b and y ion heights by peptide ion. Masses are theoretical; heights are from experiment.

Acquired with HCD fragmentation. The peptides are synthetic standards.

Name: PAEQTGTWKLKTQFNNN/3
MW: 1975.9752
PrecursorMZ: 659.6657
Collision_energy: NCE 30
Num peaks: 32
133.061 100 y1
169.097 94 b2
247.104 75 y2
298.140 56 b3
361.147 25 y3
426.198 42 b4
508.215 15 y4
527.246 22 b5
553.801 6 y9^2
556.790 17 b10^2
584.267 14 b6
620.838 15 b11^2
646.841 8 y10^2
671.362 15 b12^2
685.315 25 b7
697.365 5 y11^2
725.875 5 y12^2
735.391 26 b13^2
737.321 7 y6
776.399 15 y13^2
808.925 28 b14^2
840.429 15 y14^2
865.416 25 y7
865.947 34 b15^2
871.394 22 b8
904.950 36 y15^2
922.968 24 b16^2
940.469 44 y16^2
978.500 26 y8
999.489 8 b9
1106.595 7 y9
1112.573 11 b10

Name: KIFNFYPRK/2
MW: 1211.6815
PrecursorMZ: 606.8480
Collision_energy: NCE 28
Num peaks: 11
147.113 22 y1
242.186 14 b2
389.255 6 b3
400.267 12 y3
486.259 22 y7^2
542.801 31 y8^2
563.330 20 y4
710.398 19 y5
824.441 36 y6
971.510 100 y7
1084.594 29 y8

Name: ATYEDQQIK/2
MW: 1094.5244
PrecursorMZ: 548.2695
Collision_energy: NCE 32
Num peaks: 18
147.113 20 y1
173.092 38 b2
260.197 12 y2
336.155 2 b3
380.695 1 y6^2
388.255 10 y3
462.227 16 y7^2
465.198 2 b4
512.751 2 y8^2
516.314 22 y4
580.225 1 b5
631.341 79 y5
708.284 1 b6
760.384 100 y6
836.342 1 b7
923.447 89 y7
949.426 1 b8
1024.495 6 y8

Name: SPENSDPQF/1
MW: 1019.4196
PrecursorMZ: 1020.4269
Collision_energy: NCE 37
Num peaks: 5
185.092 93 b2
294.145 28 y2
314.135 79 b3
391.198 100 y3
428.178 56 b4

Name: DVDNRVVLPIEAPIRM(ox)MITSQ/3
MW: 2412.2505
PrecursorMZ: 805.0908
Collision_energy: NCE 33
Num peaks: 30
147.076 100 y1
215.103 5 b2
234.108 66 y2
335.156 9 y3
350.175 5 b6^2
399.709 4 b7^2
448.240 5 y4
456.251 9 b8^2
504.777 20 b9^2
546.781 7 y9^2
561.319 2 b10^2
600.274 5 b5
625.841 4 b11^2
661.359 3 b12^2
699.342 9 b6
751.889 3 y13^2
798.410 24 b7
844.478 5 b15^2
911.495 64 b8
983.516 9 b17^2
1008.547 4 b9
1040.058 7 b18^2
1090.582 12 b19^2
1092.554 19 y9
1121.631 7 b10
1134.098 6 b20^2
1163.591 6 y10
1250.674 7 b11
1292.634 4 y11
1321.711 4 b12

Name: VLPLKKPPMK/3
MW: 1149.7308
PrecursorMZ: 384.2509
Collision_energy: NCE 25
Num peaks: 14
147.113 17 y1
213.160 16 b2
236.633 3 y4^2
278.153 1 y2
300.681 1 y5^2
364.728 2 y6^2
375.206 2 y3
421.270 6 y7^2
469.796 100 y8^2
472.259 18 y4
526.338 11 y9^2
600.354 7 y5
728.449 15 y6
841.533 7 y7

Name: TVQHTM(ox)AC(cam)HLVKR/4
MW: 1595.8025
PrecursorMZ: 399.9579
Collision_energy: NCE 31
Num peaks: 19
175.119 100 y1
201.123 18 b2
258.187 11 y4^2
303.214 18 y2
326.716 23 y5^2
393.184 19 b7^2
402.282 84 y3
406.732 9 y6^2
423.550 43 y10^3
442.250 25 y7^2
466.236 22 y11^3
466.241 22 b4
499.259 45 y12^3
515.366 61 y4
515.768 23 y8^2
566.292 69 y9^2
634.821 46 y10^2
652.425 23 y5
883.493 11 y7

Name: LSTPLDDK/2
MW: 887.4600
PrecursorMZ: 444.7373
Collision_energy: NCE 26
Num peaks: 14
147.113 4 y1
201.123 25 b2
245.629 1 y4^2
262.140 26 y2
294.155 25 y5^2
302.171 1 b3
344.679 19 y6^2
377.167 12 y3
399.224 1 b4
490.251 13 y4
587.304 100 y5
627.335 1 b6
688.351 47 y6
775.383 41 y7

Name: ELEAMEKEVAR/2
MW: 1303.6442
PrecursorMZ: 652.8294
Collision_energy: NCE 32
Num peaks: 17
175.119 39 y1
243.134 52 b2
246.156 16 y2
345.224 26 y3
372.177 28 b3
431.726 14 y7^2
443.214 21 b4
467.245 48 y8^2
474.267 32 y4
531.766 62 y9^2
588.308 40 y10^2
602.362 72 y5
703.297 5 b6
731.405 82 y6
862.445 96 y7
933.482 100 y8
1062.525 93 y9